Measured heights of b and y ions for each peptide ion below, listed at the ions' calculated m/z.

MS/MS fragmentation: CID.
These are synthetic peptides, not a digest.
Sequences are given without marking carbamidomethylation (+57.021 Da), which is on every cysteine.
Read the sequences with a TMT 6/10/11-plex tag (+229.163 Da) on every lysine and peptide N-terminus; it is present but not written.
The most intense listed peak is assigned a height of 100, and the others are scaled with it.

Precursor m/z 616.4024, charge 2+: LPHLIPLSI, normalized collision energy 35
219.134 / 2 (y2)
332.218 / 1 (y3)
343.254 / 2 (b1)
345.729 / 7 (b4(2+))
402.271 / 12 (b5(2+))
429.271 / 57 (y4)
450.797 / 5 (b6(2+))
507.339 / 13 (b7(2+))
542.355 / 17 (y5)
550.855 / 8 (b8(2+))
577.366 / 4 (b3)
690.450 / 10 (b4)
803.534 / 100 (b5)
889.551 / 1 (y8)

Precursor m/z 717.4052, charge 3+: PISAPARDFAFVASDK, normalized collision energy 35
376.276 / 52 (y1)
440.307 / 10 (b2)
448.258 / 1 (y6(2+))
461.787 / 6 (b7(2+))
483.777 / 4 (y7(2+))
491.303 / 8 (y2)
519.301 / 28 (b8(2+))
527.339 / 9 (b3)
578.335 / 22 (y3)
592.835 / 8 (b9(2+))
598.376 / 21 (b4)
614.824 / 5 (y9(2+))
628.353 / 13 (b10(2+))
649.372 / 42 (y4)
692.875 / 8 (y10(2+))
701.888 / 32 (b11(2+))
728.393 / 1 (y11(2+))
748.440 / 18 (y5)
751.422 / 34 (b12(2+))
766.466 / 4 (b6)
776.920 / 10 (y12(2+))
786.940 / 27 (b13(2+))
812.438 / 14 (y13(2+))
830.456 / 9 (b14(2+))
855.954 / 29 (y14(2+))
887.970 / 100 (b15(2+))
895.509 / 12 (y6)
912.496 / 12 (y15(2+))
966.546 / 7 (y7)
1037.594 / 2 (b8)
1113.614 / 11 (y8)
1184.662 / 1 (b9)
1228.641 / 4 (y9)
1255.700 / 2 (b10)
1402.768 / 2 (b11)
1501.836 / 2 (b12)
1572.874 / 1 (b13)

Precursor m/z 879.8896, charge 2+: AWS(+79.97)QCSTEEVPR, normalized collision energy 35
272.172 / 24 (y2)
301.207 / 45 (b1)
371.240 / 43 (y3)
409.206 / 3 (y7(2+))
487.287 / 37 (b2)
489.221 / 16 (y8(2+))
500.283 / 38 (y4)
629.325 / 18 (y5)
636.750 / 8 (y10(2+))
654.285 / 7 (b3)
729.790 / 5 (y11(2+))
730.373 / 39 (y6)
782.344 / 78 (b4)
817.405 / 100 (y7)
942.374 / 23 (b5)
977.436 / 24 (y8)
1029.406 / 5 (b6)
1105.494 / 85 (y9)
1130.454 / 1 (b7)
1259.496 / 21 (b8)
1272.493 / 21 (y10)
1388.539 / 32 (b9)
1458.572 / 11 (y11)
1487.608 / 31 (b10)
1584.660 / 2 (b11)